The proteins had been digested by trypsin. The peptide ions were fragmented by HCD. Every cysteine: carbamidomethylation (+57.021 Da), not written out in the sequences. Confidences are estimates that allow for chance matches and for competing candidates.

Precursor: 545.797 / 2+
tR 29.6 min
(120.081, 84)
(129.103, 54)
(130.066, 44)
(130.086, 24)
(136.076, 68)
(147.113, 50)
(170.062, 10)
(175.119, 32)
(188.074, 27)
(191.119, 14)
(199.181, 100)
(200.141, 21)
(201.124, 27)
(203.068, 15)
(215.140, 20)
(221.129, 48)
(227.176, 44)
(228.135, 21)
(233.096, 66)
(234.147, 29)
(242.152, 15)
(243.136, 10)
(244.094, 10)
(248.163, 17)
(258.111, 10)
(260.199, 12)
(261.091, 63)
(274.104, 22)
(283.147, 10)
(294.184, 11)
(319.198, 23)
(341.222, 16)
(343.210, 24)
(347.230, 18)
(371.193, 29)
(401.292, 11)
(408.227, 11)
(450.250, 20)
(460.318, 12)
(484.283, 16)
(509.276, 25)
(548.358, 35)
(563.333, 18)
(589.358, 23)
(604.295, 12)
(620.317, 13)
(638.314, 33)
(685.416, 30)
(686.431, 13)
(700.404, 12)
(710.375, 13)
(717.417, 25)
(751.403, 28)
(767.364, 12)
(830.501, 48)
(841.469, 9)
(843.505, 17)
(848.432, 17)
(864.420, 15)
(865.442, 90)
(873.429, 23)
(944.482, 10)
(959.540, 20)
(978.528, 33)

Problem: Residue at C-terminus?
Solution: Lysine, K.

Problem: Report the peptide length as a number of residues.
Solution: Length: 9 residues.

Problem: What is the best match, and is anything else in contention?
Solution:
#1 MELQEIISK - 0.99

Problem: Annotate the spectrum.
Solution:
ion	m/z
a2	233.10
b2	261.09
y1-H2O	129.10
y1	147.11
y7	830.50
y2	234.15
ELQ internal	371.19
y6	717.42
y1-NH3	130.09
y5	589.36
y8	959.54
y3	347.23
y4	460.32
b8	944.48

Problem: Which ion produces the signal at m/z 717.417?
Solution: m/z 717.417 is labelled y6, which refers to the last 6 residues (QEIISK), charge 1+.

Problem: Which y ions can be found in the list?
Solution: y1, y2, y3, y4, y5, y6, y7 and y8.